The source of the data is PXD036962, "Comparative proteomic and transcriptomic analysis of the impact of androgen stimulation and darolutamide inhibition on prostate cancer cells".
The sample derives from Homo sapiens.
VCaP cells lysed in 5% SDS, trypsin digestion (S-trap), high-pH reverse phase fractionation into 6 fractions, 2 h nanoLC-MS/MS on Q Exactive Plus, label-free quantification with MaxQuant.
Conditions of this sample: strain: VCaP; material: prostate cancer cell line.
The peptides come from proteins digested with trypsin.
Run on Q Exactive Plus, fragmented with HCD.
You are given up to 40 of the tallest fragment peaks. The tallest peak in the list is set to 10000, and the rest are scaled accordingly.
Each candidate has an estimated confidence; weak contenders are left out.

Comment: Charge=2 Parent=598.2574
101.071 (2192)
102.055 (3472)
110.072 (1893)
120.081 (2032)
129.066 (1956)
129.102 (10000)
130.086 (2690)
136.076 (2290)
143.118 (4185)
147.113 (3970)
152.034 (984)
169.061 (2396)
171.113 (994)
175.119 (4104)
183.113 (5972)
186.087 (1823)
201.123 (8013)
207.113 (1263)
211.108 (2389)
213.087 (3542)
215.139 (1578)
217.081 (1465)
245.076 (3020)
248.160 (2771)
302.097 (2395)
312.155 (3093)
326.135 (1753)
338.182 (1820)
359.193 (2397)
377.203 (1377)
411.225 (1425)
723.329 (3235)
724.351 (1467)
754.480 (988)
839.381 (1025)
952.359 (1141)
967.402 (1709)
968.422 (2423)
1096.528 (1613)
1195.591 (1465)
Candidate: EVDEGAW[Dioxidation]ETK
Match probability: 0.85
Other possibilities: none close
Chemical formula: C50H74N12O22
Theoretical neutral mass: 1194.5041 Da
Mass error: -3.2 ppm
Matched intensity: 44%
Backbone bonds with an ion: 5 of 9
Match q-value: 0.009
From protein: Protein LYRIC (MTDH, Q86UE4)
Taxon: Homo sapiens
Observed mass: 1194.500 Da
Order taken from the database: E1-V2, D3-E4, G5-W7
Peaks accounted for: 129.102 -> y1-H2O | 201.123 -> a2 | 147.113 -> y1 | 102.055 -> a1 | 723.329 -> y6 | 248.160 -> y2 | 130.086 -> y1-NH3 | 359.193 -> y3-H2O | 302.097 -> internal-DEG | 211.108 -> b2-H2O | 326.135 -> b3-H2O | 967.402 -> y8 | 377.203 -> y3